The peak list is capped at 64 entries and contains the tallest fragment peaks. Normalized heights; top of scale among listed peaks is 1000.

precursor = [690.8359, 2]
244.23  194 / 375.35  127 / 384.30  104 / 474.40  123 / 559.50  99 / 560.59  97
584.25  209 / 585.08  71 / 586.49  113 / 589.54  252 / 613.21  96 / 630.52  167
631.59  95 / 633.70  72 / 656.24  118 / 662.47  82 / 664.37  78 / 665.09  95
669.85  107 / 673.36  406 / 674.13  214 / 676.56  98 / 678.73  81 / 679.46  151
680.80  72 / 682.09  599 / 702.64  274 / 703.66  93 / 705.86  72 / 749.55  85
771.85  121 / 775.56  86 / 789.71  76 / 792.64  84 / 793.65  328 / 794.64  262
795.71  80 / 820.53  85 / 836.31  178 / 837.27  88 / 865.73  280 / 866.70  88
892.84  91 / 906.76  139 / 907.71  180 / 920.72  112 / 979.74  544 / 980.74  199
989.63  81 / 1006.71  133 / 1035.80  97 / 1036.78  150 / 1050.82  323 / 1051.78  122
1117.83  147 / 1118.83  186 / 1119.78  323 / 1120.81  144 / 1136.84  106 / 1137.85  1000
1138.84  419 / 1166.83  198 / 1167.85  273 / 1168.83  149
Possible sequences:
1. DQSANYLDVIDK, probability 99%
Molecular formula: C59H93N15O23 | Monoisotopic mass: 1379.6569 Da | Precursor mass error: +0.3 ppm | Matched intensity: 52% | Residues whose order the peaks leave open: D11-K12
Matched peaks:
- b(2), 244.23
- y(3), 375.35
- b(4)-18, 384.30
- y(4), 474.40
- y(5), 589.54
- y(11)(2+), 633.70
- b(6)-17, 662.47
- b(6), 679.46
- p-18(2+), 682.09
- y(6), 702.64
- y(6)+i, 703.66
- b(7)-17, 775.56
- b(7), 792.64
- y(7), 865.73
- y(7)+i, 866.70
- b(8), 907.71
- y(8), 979.74
- y(8)+i, 980.74
- b(9)-17, 989.63
- b(9), 1006.71
- y(9), 1050.82
- y(9)+i, 1051.78
- b(10), 1119.78
- y(10), 1137.85
- y(10)+i, 1138.84

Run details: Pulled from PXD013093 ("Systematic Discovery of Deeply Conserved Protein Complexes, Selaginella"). Biological source: Selaginella moellendorffii. Recorded for this sample: run type: fraction series; material: green tissue; extract: native protein extract, size exclusion chromatography; fraction: SEC fraction 23. Peptides were produced with trypsin as the protease. Data acquired on Orbitrap Fusion Lumos. Expect fragment mass errors of up to 0.5 m/z.